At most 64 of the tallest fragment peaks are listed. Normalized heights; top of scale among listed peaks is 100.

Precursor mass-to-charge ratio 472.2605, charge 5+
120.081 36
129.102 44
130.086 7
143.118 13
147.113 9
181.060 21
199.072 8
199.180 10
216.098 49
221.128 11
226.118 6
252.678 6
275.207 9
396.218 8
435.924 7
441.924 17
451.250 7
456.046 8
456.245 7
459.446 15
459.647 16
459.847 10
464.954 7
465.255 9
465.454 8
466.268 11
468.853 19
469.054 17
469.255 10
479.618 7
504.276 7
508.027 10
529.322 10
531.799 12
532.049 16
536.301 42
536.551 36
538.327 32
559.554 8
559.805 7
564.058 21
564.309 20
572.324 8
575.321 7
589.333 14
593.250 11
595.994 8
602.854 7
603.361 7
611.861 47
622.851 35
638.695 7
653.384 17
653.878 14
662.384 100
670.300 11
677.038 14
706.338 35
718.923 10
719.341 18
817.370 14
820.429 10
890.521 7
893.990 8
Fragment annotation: 662.384: y11++, 216.098: b2, 611.861: y10++, 129.102: y1-H2O, 120.081: imm(F), 538.327: y9++, 468.853: parent-NH3^5, 653.384: y11-H2O++, 469.054: parent-NH3^5 iso1, 441.924: y11+++, 653.878: y11-NH3++, 677.038: y17+++, 529.322: y9-H2O++, 469.255: parent-NH3^5 iso2, 718.923: y12++, 147.113: y1, 275.207: y2, 595.994: y15+++, 199.072: b2-NH3, 638.695: y16+++, 479.618: y12+++, 603.361: y10-H2O++ iso1, 130.086: y1-NH3, 602.854: y10-H2O++, 890.521: y7, 252.678: y4++
Candidate sequences:
1. SQIDKSDFITFGKKEETKKK	almost certain
Modifications: none; Matched intensity: 50%; Backbone bonds with an ion: 12 of 19; Residues whose order the peaks leave open: S1-Q2, S6-F8, G12-K13, K14-E16, T17-K18

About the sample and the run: Taxonomy: Homo sapiens. These are HCD spectra.